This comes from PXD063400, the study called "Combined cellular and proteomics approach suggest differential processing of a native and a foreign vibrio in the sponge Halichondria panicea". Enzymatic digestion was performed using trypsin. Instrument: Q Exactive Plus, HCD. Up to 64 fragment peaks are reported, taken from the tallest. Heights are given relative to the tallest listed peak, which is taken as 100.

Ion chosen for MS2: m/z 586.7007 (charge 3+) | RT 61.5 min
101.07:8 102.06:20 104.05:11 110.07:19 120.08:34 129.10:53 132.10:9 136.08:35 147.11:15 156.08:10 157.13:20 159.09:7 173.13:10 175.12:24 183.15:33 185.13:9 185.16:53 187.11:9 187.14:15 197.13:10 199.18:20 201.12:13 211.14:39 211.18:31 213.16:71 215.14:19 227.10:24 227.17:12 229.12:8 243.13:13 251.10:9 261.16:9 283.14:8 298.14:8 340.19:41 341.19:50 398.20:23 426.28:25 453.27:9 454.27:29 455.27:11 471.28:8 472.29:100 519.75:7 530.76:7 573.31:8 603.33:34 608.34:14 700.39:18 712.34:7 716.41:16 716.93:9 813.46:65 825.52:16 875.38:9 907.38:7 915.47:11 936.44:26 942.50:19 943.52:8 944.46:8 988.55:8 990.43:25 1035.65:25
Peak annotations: 213.16 [b2]; 129.10 [y1-H2O]; 185.16 [a2]; 1035.65 [y10]; 825.52 [y8]; 147.11 [y1]; 261.16 [y2]; 716.93 [y14++]
Top candidate: VLLPN[Deamidated]GKPIPAVLLANK
Confidence: likely